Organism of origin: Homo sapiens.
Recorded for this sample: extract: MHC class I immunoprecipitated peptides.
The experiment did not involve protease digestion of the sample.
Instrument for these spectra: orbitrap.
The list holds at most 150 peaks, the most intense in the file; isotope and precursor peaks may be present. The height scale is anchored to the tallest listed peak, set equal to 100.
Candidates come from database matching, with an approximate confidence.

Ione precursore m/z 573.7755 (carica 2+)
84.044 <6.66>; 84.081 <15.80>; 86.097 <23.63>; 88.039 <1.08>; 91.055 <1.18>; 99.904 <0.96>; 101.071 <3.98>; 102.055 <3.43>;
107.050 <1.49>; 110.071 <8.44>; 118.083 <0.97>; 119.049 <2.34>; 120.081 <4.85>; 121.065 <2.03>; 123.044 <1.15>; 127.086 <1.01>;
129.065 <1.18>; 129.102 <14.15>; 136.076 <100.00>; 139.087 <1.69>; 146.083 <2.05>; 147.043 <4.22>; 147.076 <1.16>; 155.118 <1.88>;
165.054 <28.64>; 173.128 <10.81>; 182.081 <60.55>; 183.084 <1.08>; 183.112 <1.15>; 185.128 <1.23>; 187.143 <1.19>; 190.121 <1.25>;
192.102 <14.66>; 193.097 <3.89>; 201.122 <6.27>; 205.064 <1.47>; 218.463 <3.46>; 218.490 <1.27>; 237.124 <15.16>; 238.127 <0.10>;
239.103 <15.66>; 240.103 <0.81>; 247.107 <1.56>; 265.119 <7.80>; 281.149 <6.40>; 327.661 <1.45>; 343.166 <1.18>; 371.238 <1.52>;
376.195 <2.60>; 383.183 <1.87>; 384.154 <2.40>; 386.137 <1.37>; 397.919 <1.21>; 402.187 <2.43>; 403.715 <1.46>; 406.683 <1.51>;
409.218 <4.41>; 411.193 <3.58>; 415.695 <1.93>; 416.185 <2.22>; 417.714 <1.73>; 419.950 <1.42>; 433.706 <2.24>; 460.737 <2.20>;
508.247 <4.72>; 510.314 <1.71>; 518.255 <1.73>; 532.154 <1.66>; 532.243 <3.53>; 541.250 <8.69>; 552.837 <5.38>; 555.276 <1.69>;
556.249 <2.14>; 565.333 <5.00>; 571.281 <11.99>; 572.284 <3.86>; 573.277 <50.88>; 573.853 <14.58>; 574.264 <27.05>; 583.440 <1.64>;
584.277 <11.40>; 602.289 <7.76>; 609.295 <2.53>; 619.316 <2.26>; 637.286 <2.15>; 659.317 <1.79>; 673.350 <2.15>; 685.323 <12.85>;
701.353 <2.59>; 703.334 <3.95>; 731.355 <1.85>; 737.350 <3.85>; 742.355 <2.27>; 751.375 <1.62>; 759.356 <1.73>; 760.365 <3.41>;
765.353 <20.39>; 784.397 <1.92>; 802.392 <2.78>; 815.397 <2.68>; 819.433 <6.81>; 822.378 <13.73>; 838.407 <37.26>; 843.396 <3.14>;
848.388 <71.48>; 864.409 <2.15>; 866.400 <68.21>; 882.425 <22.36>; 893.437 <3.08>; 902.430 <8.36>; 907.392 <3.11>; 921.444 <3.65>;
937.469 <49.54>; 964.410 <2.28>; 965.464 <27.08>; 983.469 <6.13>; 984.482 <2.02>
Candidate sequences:
1. YTSREQTVY | high, 99%
Calculated mass: 1145.5353 Da
Precursor error: +1.0 ppm
Matched intensity: 54%
Bond coverage: 7 of 8
Protein match: Mitochondrial-processing peptidase subunit beta (PMPCB, O75439)
Organism: Homo sapiens
Order not shown by the fragments: S3-R4
Explained peaks:
ion	m/z
y_1	182.081
y_2	281.149
y_7	882.425
y_8	983.469
b_2	265.119
b_4	508.247
b_5	637.286
b_6	765.353
b_6^2+	383.183
b_7	866.400
b_7^2+	433.706
b_8	965.464
y_7-H2O	864.409
b_2-H2O	247.107
b_7-H2O	848.388
a_2	237.124
a_5	609.295
a_7	838.407
a_8	937.469
internal TV-CO	173.128
internal TV-H2O	183.112
internal TV	201.122
imm E-H2O	84.044
imm Q	101.071
imm E	102.055
imm Y	136.076
y_1 iso1	183.084
a_2 iso1	238.127